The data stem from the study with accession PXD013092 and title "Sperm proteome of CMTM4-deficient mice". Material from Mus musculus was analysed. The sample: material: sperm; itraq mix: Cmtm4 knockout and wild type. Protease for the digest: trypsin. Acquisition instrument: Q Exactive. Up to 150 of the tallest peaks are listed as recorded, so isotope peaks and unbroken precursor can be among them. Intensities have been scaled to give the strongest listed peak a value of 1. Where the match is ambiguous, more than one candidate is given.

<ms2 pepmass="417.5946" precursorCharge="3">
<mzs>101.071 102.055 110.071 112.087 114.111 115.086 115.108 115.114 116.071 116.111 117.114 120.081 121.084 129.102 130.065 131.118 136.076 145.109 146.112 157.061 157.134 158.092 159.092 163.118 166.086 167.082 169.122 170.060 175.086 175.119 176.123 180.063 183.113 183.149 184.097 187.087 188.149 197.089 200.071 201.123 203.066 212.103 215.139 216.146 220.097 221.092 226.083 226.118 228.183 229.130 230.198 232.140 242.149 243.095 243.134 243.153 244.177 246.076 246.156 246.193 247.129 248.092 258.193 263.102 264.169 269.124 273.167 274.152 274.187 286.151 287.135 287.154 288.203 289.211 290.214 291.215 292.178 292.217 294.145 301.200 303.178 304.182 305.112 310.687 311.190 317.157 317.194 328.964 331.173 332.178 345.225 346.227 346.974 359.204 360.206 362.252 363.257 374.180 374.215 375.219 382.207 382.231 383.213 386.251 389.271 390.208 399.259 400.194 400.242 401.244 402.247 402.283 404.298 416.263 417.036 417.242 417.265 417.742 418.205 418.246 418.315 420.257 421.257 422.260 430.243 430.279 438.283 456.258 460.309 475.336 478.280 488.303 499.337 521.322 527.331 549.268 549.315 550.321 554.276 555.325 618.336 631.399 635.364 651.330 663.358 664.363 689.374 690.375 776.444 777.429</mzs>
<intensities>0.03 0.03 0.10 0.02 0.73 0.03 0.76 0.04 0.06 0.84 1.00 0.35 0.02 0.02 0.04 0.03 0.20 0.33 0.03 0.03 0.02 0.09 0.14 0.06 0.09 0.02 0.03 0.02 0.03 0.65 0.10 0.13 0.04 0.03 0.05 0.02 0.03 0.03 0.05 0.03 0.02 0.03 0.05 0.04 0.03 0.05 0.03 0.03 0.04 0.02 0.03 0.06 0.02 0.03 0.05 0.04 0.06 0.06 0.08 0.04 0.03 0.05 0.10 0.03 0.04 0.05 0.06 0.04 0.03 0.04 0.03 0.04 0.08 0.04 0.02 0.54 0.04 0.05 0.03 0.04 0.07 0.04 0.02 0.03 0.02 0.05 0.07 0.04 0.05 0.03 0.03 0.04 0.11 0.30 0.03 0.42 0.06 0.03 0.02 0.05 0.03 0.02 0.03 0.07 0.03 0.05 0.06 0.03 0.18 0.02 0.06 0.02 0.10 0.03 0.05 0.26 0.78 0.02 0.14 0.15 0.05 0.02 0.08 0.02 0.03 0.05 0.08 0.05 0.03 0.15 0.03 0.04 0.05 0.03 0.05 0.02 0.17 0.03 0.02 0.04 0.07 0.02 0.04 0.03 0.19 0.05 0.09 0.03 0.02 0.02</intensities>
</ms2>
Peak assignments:
- y1 +K[+144.1021], 291.215
- y2 +A, 362.252
- y3 +L, 475.336
- b1 +[+144.1021]-L, 258.193
- b2 +Y, 421.257
- b3 +Q, 549.315
- b4 +N, 663.358
- b5 +L, 776.444
- y1-NH3, 274.187
- y2-NH3, 345.225
- a1, 230.198
- a3, 521.322
- a4, 635.364
- Q immonium, 101.071
- Y immonium, 136.076
- whole tag, 145.109
- reporter ion, 114.111
- reporter ion, 115.108
- reporter ion, 115.114
- reporter ion, 116.111
- reporter ion, 117.114
- whole tag 13C, 146.112
- y1 13C, 292.217
- y2 13C, 363.257
- b2 13C, 422.260
- b3 13C, 550.321
- b4 13C, 664.363
Sequence: [+144.1021]-LYQNLLAK[+144.1021] - firm
Modifications: an iTRAQ 4-plex tag on the N-terminus and an iTRAQ 4-plex tag on K8; Formula: C53[13C]6H99N13[15N]2O14; Calculated mass: 1249.7638 Da; Matched intensity: 43%